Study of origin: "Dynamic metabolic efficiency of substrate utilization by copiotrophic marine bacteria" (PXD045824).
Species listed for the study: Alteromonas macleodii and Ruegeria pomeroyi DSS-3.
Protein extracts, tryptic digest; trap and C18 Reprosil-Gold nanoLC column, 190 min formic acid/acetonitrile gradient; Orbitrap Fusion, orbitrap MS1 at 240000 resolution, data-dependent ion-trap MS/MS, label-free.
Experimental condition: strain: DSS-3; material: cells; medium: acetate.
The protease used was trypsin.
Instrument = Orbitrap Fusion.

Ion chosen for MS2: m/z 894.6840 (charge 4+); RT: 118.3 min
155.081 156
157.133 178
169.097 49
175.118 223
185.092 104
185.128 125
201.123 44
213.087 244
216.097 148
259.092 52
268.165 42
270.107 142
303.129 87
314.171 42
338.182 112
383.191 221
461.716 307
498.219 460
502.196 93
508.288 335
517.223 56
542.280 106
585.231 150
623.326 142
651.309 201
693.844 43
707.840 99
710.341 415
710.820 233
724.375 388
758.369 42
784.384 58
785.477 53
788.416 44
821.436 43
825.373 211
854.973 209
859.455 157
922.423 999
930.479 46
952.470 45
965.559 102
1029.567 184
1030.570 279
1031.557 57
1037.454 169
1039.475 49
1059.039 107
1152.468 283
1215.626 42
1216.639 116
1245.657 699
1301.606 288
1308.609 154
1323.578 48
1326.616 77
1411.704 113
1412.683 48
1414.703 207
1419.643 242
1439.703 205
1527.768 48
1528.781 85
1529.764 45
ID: ALEEVMQEDKQILLSSQVDPGIDDPDSDGIYR [0.99]
Theoretical neutral mass: 3574.6985 Da
Precursor error: +2.3 ppm
Bond coverage: 15 of 31
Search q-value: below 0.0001
Species: Ruegeria pomeroyi
Ions assigned: [(155.081, "PG internal"), (157.133, "a2"), (175.118, "y1"), (185.092, "DP-CO internal"), (185.128, "b2"), (201.123, "LS internal"), (213.087, "DP internal"), (216.097, "SQ internal"), (259.092, "EE internal"), (268.165, "PGI internal"), (270.107, "DPG internal"), (303.129, "SSQ internal"), (314.171, "b3"), (338.182, "y2"), (383.191, "DPGI internal"), (461.716, "y8++"), (498.219, "PGIDD internal"), (508.288, "y4"), (542.280, "b5"), (651.309, "b11++"), (707.840, "b12++"), (710.341, "y6"), (825.373, "y7"), (922.423, "y8"), (1037.454, "y9"), (1152.468, "y10"), (1301.606, "b11"), (1414.703, "b12"), (1419.643, "y13"), (1527.768, "b13"), (1528.781, "b13 isotope")]